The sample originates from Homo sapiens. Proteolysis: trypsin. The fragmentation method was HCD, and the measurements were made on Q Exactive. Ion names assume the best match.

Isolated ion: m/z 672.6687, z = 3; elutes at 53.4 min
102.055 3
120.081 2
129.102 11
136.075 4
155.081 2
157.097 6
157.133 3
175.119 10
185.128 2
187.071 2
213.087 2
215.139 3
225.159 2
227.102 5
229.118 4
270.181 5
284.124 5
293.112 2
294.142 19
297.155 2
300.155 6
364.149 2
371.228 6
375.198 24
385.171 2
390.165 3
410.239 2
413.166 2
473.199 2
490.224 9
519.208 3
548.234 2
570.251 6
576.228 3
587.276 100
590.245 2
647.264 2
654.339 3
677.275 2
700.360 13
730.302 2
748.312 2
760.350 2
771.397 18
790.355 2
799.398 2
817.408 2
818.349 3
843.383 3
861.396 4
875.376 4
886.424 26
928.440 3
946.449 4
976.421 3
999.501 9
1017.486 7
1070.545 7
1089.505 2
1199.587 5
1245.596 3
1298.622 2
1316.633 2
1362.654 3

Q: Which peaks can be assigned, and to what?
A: y1 = 175.119, y3 = 375.198, y4 = 490.224, y5 = 587.276, y5++ = 294.142, y6 = 700.360, y7 = 771.397, y8 = 886.424, y9 = 999.501, y10 = 1070.545, y11 = 1199.587, y12 = 1362.654, b2 = 157.097, b3 = 270.181, b4 = 371.228, b7 = 654.339, b8 = 817.408, b9 = 946.449, b10 = 1017.486, b12 = 1245.596, b13 = 1316.633, y4-NH3 = 473.199, y5-NH3 = 570.251, b5-H2O = 410.239, b8-H2O = 799.398, b9-H2O = 928.440, b13-H2O = 1298.622, a2 = 129.102, int(GP) = 155.081, int(AL-CO) = 157.133, int(AL) = 185.128, int(DA) = 187.071, int(PD) = 213.087, int(LT) = 215.139, int(PE) = 227.102, int(LD) = 229.118, int(GPE) = 284.124, int(EY) = 293.112, int(ALD) = 300.155, int(YEA) = 364.149, int(TGPE) = 385.171, int(PEY) = 390.165, int(PDAE) = 413.166, int(PEYE) = 519.208, int(PEYEA) = 590.245, immonium E = 102.055, immonium Y = 136.075

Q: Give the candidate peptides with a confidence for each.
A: GVLTGPEYEALDALPDAER 0.99

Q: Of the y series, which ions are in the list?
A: y1, y3, y4, y5, y6, y7, y8, y9, y10, y11 and y12.

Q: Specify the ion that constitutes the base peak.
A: m/z 587.276: y5, the last 5 residues (PDAER), charge 1+.

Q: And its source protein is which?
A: Nucleolar protein 3 (NOL3, O60936), residues 38 to 56.